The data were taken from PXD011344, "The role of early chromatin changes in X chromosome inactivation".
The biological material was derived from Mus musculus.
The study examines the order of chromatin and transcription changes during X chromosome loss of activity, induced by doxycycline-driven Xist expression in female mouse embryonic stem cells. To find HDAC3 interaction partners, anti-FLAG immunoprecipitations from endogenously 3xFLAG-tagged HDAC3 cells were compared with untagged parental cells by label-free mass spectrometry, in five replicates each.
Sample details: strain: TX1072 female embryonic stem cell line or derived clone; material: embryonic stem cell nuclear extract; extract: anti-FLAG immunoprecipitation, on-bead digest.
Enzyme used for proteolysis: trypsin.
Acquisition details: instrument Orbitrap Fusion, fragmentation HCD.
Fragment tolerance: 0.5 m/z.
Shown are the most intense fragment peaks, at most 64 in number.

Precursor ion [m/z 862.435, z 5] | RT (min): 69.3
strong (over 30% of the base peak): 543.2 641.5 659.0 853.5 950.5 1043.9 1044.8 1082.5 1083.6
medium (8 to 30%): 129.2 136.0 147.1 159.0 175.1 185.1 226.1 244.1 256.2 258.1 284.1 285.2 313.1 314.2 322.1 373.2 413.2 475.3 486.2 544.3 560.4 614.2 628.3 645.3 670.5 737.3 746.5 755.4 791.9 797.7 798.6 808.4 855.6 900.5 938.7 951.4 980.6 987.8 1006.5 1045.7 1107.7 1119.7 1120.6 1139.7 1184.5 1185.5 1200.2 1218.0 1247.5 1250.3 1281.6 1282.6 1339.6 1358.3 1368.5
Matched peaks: y1-H2O = 129.2; immonium Y = 136.0; y1 = 147.1; immonium W = 159.0; y2-H2O = 226.1; y2 = 244.1; y3-H2O = 313.1; y5 = 475.3; b9²⁺ = 560.4; b5-NH3 = 628.3; y13²⁺ = 641.5; b5 = 645.3; b12²⁺ = 737.3; b6 = 746.5; y10 = 950.5; y10+i = 951.4; b17²⁺ = 987.8; b8 = 1006.5; b18²⁺ = 1043.9; b9 = 1119.7; y12 = 1184.5; y12+i = 1185.5; b21²⁺ = 1250.3; y13 = 1281.6; y13+i = 1282.6; y14 = 1368.5
Suggested sequence: FIREVTPYIKKPSLVSDLPWEGASPQSPSFSGSEDSGSPK as its M+1 isotope, 75% or FIREVTPYIKKPSLVSDLPWEGASPQ[Deamidated]SPSFSGSEDSGSPK, 10%
The extra dalton could be deamidation or an isotope peak.
From protein: Beta-2-syntrophin (Sntb2, Q61235)
Location: 176-215